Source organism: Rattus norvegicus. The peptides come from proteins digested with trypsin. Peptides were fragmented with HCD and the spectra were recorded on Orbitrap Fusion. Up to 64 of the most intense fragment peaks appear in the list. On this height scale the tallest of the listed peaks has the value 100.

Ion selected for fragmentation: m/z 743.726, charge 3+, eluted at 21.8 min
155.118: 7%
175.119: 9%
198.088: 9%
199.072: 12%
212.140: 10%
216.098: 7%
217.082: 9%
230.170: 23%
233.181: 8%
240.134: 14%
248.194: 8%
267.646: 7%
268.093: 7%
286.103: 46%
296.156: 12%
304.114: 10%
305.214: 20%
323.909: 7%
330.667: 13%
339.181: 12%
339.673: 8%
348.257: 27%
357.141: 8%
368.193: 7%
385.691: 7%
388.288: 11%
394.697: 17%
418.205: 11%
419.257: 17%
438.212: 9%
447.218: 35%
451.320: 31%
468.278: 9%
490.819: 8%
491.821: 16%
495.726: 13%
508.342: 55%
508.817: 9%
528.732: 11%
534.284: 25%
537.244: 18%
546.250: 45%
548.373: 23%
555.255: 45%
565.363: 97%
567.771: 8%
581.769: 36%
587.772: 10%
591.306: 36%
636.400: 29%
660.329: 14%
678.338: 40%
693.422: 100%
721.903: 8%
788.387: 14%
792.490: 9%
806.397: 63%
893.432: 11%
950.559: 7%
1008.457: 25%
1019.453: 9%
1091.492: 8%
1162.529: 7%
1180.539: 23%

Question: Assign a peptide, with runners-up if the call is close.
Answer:
1. (+304.21)-NDGSQSDTAVGTVGAGGK(+304.21)	0.99

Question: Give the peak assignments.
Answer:
451.320,y1+
508.342,y2+
565.363,y3+
636.400,y4+
693.422,y5+
792.490,y6+
950.559,y8+
419.257,b1+
534.284,b2+
591.306,b3+
678.338,b4+
806.397,b5+
893.432,b6+
1008.457,b7+
1180.539,b9+
660.329,b4-H2O+
788.387,b5-H2O+
1091.492,b8-H2O+
1162.529,b9-H2O+
198.088,internal-SQ-H2O
199.072,internal-DT-H2O
216.098,internal-SQ
217.082,internal-DT
286.103,internal-SDT-H2O
304.114,internal-SDT
305.214,cleaved tag

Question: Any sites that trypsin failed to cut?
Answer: It has none.

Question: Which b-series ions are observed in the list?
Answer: b1, b2, b3, b4, b5, b6, b7 and b9.

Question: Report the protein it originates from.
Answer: Regulating synaptic membrane exocytosis protein 1 (Rims1, Q9JIR4), residues 1334 to 1351.

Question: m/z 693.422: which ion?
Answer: Ion y5+ is the peak at m/z 693.422: the last 5 residues (GAGGK), charge 1+.